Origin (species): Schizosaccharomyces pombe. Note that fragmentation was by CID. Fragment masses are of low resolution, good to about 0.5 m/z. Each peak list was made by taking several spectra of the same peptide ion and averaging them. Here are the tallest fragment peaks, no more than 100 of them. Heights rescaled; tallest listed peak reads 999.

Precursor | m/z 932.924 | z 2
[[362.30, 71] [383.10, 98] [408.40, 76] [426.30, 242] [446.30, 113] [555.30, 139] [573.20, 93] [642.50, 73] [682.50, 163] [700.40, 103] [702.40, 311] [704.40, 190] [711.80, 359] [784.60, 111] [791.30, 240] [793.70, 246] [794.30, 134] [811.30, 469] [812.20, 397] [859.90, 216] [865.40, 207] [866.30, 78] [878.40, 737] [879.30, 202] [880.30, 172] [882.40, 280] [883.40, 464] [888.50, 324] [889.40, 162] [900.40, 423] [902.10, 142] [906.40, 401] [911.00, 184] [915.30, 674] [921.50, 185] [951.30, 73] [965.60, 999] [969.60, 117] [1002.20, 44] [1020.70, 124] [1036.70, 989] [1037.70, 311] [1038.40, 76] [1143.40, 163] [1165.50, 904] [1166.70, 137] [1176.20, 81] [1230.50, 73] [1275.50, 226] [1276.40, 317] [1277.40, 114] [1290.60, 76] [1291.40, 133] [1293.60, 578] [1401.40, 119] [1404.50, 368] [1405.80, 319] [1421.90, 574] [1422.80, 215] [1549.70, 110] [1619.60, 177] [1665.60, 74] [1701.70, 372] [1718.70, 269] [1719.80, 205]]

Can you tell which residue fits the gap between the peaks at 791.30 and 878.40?
Taking the difference yields 87.10, in agreement with serine (S), residue mass 87.03.

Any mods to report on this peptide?
No reportable modification.

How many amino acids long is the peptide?
The peptide has 17 residues.

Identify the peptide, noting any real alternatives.
ENTVQQEASSSEEEAVK, 99%

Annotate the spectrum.
446.30 → y4
704.40 → y6
791.30 → y7
878.40 → y8
965.60 → y9
1165.50 → y11
1293.60 → y12
711.80 → y13 2+
700.40 → b6
900.40 → b8
1290.60 → b12
1619.60 → b15
1718.70 → b16
1275.50 → y12-H2O
426.30 → b4-H2O
555.30 → b5-NH3
882.40 → b8-H2O
883.40 → b8-NH3
1143.40 → b11-H2O
1701.70 → b16-NH3
811.30 → y15 2+ or b7-H2O
879.30 → y8 isotope
1166.70 → y11 isotope
1719.80 → b16 isotope

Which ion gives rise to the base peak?
The signal at m/z 965.60 is annotated y9: the last 9 residues (SSSEEEAVK), charge 1+.